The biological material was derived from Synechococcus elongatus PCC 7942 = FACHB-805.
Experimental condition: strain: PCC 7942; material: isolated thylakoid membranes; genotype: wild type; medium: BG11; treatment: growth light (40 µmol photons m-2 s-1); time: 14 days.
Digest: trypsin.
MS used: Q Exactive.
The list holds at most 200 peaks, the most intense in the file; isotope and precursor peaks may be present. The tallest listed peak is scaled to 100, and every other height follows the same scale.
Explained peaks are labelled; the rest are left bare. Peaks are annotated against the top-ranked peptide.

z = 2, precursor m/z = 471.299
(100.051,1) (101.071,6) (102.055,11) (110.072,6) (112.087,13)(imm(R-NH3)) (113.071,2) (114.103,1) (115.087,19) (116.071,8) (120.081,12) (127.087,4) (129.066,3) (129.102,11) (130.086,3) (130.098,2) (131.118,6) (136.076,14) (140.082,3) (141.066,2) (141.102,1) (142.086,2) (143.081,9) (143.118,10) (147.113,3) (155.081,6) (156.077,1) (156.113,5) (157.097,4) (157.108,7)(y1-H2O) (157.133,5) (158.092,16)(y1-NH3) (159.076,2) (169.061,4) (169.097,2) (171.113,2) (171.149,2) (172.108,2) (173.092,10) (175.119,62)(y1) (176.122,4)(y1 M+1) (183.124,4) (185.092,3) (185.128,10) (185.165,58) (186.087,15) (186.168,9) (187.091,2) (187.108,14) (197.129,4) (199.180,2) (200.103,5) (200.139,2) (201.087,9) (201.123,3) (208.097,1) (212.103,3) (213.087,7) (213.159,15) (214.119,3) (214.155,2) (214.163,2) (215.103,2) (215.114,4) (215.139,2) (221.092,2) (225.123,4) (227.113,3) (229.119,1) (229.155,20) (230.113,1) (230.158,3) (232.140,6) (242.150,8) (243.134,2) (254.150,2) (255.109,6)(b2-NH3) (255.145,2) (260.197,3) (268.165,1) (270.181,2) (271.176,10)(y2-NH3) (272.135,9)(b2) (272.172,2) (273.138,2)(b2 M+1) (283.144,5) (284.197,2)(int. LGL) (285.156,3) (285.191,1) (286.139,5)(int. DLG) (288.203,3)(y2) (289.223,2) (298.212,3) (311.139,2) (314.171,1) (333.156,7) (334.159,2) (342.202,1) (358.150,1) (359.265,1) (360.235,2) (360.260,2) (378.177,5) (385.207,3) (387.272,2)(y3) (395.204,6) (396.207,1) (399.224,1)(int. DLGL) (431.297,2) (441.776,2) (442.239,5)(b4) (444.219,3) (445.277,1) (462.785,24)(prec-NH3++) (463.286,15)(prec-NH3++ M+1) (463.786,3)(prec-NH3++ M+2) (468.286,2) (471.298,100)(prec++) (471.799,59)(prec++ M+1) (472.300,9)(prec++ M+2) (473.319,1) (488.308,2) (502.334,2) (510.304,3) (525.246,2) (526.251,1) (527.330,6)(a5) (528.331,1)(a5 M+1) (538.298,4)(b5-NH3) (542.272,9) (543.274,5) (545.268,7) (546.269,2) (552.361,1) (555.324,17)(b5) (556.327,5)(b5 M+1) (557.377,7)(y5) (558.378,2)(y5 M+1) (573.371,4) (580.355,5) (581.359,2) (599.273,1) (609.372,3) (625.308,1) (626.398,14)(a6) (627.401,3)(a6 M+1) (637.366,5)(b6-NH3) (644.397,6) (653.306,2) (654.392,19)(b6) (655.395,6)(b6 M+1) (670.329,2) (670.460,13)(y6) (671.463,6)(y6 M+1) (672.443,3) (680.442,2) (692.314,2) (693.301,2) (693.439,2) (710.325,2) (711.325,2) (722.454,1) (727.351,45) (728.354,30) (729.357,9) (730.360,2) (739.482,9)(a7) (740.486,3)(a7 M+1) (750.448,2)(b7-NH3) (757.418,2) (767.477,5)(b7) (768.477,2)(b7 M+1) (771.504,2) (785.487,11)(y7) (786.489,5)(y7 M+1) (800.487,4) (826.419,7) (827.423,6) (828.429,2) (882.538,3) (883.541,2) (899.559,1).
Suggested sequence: RDLGLVIR, almost certain
Mods: none
Calculated mass: 940.5818 Da
Explained intensity: 43%
Bond coverage: 7 of 7
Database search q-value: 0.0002
Protein: Cell division protein Ftn2 (Synpcc7942_1943, Q93AK0)
Taxon: Synechococcus elongatus
Observed mass: 940.583 Da
Order taken from the database: none
Further peaks fit a co-eluting peptide: LVGQFYGR (2+), giving 213.159 [b2] | 232.140 [y2] | 270.181 [b3] | 395.204 [y3] | 542.272 [y4] | 670.329 [y5] | 727.351 [y6] | 826.419 [y7]